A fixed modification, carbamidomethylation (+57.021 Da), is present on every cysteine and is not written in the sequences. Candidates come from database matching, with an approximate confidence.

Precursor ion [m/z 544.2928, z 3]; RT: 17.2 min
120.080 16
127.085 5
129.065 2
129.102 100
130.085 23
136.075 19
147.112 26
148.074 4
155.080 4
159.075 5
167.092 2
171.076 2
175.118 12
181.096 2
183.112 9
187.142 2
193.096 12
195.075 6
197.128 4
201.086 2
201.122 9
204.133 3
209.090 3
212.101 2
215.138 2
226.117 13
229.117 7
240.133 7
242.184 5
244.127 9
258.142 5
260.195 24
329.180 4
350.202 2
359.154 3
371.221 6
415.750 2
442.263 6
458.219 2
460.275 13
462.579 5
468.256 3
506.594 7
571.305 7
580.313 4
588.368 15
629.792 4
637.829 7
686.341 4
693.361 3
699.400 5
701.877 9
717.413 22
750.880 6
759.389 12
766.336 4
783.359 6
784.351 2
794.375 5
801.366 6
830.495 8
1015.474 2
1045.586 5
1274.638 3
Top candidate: IDKDNGGTIEKAELK [near certain, 99%]
Mods: none | Precursor error: -0.5 ppm | Intensity explained: 73% | Backbone bonds with an ion: 11 of 14 | Protein match: EF-hand domain-containing protein (PHATRDRAFT_54954, B7G8H4) | Observed mass: 1629.857 Da
Peak annotations:
147.112  y1
260.195  y2
460.275  y4
588.368  y5
717.413  y6
830.495  y7
415.750  y7 2+
1045.586  y10
580.313  y11 2+
1274.638  y12
637.829  y12 2+
701.877  y13 2+
468.256  y13 3+
759.389  y14 2+
506.594  y14 3+
229.117  b2
801.366  b8
686.341  b13 2+
129.102  y1-H2O
130.085  y1-NH3
242.184  y2-H2O
442.263  y4-H2O
699.400  y6-H2O
350.202  y6-H2O 2+
571.305  y11-H2O 2+
693.361  y13-NH3 2+
750.880  y14-NH3 2+
783.359  b8-H2O
784.351  b8-NH3
201.122  a2
159.075  internal GT
187.142  internal TI-CO
197.128  internal TI-H2O
201.086  internal AE
215.138  internal TI
240.133  internal EK-H2O
244.127  internal DK
258.142  internal EK
329.180  internal EKA
359.154  internal DKD
458.219  internal EKAE

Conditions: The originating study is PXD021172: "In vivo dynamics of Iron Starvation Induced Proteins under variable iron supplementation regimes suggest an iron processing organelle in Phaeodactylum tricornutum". Taxonomy: Phaeodactylum tricornutum. Recorded for this sample: material: cells. Enzymatic digestion was performed using trypsin. The instrument was Q Exactive Plus.